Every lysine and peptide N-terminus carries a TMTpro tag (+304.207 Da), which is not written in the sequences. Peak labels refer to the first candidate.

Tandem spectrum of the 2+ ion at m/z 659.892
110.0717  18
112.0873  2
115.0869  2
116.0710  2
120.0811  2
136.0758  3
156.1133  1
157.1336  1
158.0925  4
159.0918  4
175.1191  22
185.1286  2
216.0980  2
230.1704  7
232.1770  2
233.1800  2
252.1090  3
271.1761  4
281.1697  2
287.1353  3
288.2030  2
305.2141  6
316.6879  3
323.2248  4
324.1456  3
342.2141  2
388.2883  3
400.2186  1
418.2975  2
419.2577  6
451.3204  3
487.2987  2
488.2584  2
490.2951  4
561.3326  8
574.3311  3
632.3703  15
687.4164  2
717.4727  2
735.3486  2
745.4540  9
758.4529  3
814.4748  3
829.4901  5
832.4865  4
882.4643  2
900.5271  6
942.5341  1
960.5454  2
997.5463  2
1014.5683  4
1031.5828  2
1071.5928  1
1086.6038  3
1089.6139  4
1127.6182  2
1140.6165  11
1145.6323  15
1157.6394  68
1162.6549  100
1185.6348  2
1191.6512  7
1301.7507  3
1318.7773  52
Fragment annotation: 1318.78 precursor+; 175.12 y1+; 632.37 b4+; 745.45 b5+; 561.33 b3+; 900.53 y9+; 419.26 b1+; 305.21 whole tag; 829.49 y8+; 832.49 b6+; 158.09 y1-NH3+; 271.18 y2-NH3+; 490.30 b2+; 758.45 y7+; 814.47 b6-H2O+; 574.33 y5+; 287.14 internal-SQA; 1031.58 b8+; 288.20 y2+; 487.30 y4+; 960.55 b7+; 342.21 y3-NH3+; 112.09 immonium R-NH3; 687.42 y6+; 942.53 b7-H2O+; 400.22 internal-ALSQ
Candidate sequences:
* NAAALSQALR (99%)
PTMs: only the fixed ones; Elemental formula: C50[13C]7H100N16[15N]2O17; Calculated monoisotopic mass: 1317.7689 Da; Explained intensity: 36%; Backbone bonds with an ion: 9 of 9; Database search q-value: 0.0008; From protein: Selenoprotein H (SELENOH, Q8IZQ5); Protein positions: 50-59; Organism: Homo sapiens; Stretches of unproven order: none

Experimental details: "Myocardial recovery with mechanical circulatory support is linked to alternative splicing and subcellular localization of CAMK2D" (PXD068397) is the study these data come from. Species sampled: Homo sapiens. Enzymatic digestion was performed using trypsin. Instrument of acquisition: Q Exactive HF-X. Note that fragments of known charge are reported as if singly charged.